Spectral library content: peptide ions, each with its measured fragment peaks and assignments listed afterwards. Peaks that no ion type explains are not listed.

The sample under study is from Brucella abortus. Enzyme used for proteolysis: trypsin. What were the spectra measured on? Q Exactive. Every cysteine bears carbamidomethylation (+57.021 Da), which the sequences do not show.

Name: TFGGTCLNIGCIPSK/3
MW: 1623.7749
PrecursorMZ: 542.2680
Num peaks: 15
120.081 38 F immonium
129.103 21 y1-H2O
130.087 11 y1-NH3
133.043 11 C(cam) immonium
147.113 17 y1
221.129 55 a2
234.145 16 y2
249.123 12 b2
313.187 7 y3-H2O
331.194 100 y3
444.281 5 y4
606.231 5 b6-H2O
661.336 52 y6
774.416 20 y7
888.463 12 y8
ID confidence: 99%

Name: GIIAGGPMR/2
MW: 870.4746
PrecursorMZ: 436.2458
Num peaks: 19
143.118 41 a2
157.134 11 internal-IA-CO
171.113 16 b2
175.120 9 y1
185.129 6 internal-IA
212.104 2 internal-GGP
242.150 2 internal-IAG
284.197 14 b3
355.238 1 b4
386.187 9 y3-NH3
403.214 3 y3
443.207 5 y4-NH3
460.234 9 y4
500.231 5 y5-NH3
517.256 78 y5
571.266 2 y6-NH3
588.293 100 y6
684.349 1 y7-NH3
701.377 37 y7
ID confidence: 99%

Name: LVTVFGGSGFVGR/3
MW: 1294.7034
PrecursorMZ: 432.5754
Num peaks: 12
120.081 100 F immonium
175.118 17 y1
185.166 32 a2
201.124 4 internal-VT
213.160 5 b2
232.141 24 y2
331.211 27 y3
478.279 7 y4
535.298 22 y5
736.374 19 y8
865.427 15 y9-H2O
883.442 9 y9
ID confidence: 99%

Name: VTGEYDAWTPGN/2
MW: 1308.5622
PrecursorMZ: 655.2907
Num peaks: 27
127.087 5 internal-PG-CO
133.061 12 y1
155.081 32 internal-PG
171.113 4 internal-TP-CO
190.082 17 y2
199.108 4 internal-TP
201.123 5 b2
240.134 2 b3-H2O
269.124 3 y3-H2O
270.109 11 y3-NH3
279.097 1 internal-YD
287.136 100 y3
350.136 5 internal-GEY
369.181 1 b4-H2O
371.156 1 y4-NH3
373.148 2 internal-DAW
387.190 3 b4
388.184 21 y4
451.182 4 internal-TGEY
465.161 2 internal-GEYD
474.196 2 internal-DAWT
665.274 1 b6
718.308 2 b7-H2O
736.314 3 b7
906.362 1 y8-NH3
922.392 2 b8
1023.436 5 b9
ID confidence: 99%